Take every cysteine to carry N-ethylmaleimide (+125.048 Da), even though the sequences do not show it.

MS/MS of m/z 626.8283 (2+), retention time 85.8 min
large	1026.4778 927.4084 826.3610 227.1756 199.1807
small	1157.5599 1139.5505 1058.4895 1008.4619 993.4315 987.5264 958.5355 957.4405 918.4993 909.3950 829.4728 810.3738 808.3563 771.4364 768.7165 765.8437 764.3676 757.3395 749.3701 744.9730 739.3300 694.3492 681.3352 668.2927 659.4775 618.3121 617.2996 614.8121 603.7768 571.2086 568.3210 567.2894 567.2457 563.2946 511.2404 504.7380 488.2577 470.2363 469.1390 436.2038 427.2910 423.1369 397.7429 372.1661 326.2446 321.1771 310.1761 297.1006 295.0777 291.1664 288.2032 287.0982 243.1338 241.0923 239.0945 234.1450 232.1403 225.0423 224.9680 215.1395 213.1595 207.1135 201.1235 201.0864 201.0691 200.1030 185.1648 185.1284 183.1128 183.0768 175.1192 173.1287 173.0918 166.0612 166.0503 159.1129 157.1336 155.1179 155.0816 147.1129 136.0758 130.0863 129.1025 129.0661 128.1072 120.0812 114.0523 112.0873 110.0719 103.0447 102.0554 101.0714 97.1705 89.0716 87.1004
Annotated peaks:
m/z 147.1129: y1 +K
m/z 234.1450: y2 +S
m/z 321.1771: y3 +S
m/z 436.2038: y4 +D
m/z 567.2457: y5 +M
m/z 668.2927: y6 +T
m/z 739.3300: y7 +A
m/z 826.3610: y8 +S
m/z 927.4084: y9 +T
m/z 1026.4778: y10 +V
m/z 227.1756: b2 +LI
m/z 326.2446: b3 +V
m/z 427.2910: b4 +T
m/z 129.1025: y1-H2O
m/z 130.0863: y1-NH3
m/z 808.3563: y8-H2O
m/z 909.3950: y9-H2O
m/z 1008.4619: y10-H2O
m/z 504.7380: y10-H2O²⁺
m/z 199.1807: a2
m/z 618.3121: precursor-NH3²⁺
m/z 155.0816: internal AT-H2O
m/z 173.0918: internal AT
m/z 173.1287: internal VT-CO
m/z 183.1128: internal VT-H2O
m/z 185.1648: internal IV-CO
m/z 201.1235: internal VT
m/z 213.1595: internal IV
Proposed peptide: LIVTSATMDSSK, probability 99%
PTMs: none
Monoisotopic mass: 1251.6381 Da
Precursor error: +3.2 ppm
Explained intensity: 60%
Bond coverage: 10 of 11
Protein: RNA helicase (Prp16, Q9VY54)
Protein positions: 682-693
Protein's organism: Drosophila melanogaster
Neutral mass: 1251.642 Da

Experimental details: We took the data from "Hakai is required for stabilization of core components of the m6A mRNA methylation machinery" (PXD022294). The origin of the sample is Drosophila melanogaster. Sample details: strain: S2R+; material: cells; genotype: control knockdown (lacZ dsRNA). The proteins were cleaved with trypsin. Run on Q Exactive Plus, fragmented with HCD.